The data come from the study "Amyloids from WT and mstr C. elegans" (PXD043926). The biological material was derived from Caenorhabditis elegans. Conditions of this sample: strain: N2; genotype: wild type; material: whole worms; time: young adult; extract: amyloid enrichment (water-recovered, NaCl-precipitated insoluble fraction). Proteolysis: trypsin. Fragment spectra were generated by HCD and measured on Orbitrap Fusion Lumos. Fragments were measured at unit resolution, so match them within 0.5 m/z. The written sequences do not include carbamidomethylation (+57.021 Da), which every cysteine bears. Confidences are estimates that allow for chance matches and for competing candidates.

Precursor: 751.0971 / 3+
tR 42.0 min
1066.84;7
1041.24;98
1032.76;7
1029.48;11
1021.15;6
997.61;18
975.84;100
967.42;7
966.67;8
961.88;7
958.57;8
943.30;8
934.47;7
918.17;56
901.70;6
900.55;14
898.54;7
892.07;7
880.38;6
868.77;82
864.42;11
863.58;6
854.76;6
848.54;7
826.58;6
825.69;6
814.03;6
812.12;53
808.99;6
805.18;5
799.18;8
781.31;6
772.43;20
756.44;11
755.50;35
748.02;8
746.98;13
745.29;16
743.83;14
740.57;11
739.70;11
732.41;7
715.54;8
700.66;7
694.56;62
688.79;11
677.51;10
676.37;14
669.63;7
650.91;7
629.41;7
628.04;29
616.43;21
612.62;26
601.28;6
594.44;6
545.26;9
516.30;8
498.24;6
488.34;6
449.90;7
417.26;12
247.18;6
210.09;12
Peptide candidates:
#1 GIMDVLIRVPKEQGVAALWR | almost certain, 99%
Monoisotopic mass: 2250.2671 Da | Precursor error: +1.1 ppm | Bond coverage: 14 of 19 | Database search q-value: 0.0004 | Precursor neutral mass: 2250.269 Da
Peaks accounted for: 975.84 [y17^2], 1041.24 [y18^2], 868.77 [y15^2], 694.56 [y18^3], 918.17 [y16^2], 812.12 [y14^2], 755.50 [y13^2], 628.04 [y11^2], 616.43 [y5], 772.43 [y7], 997.61 [b9], 745.29 [precursor-H2O^3], 900.55 [y8], 676.37 [b12^2], 417.26 [b4], 740.57 [b13^2], 1029.48 [y9], 545.26 [y4], 516.30 [b5], 715.54 [y6], 898.54 [b8], 449.90 [b8^2], 629.41 [b6], 498.24 [b5-H2O], 901.70 [y8 13C]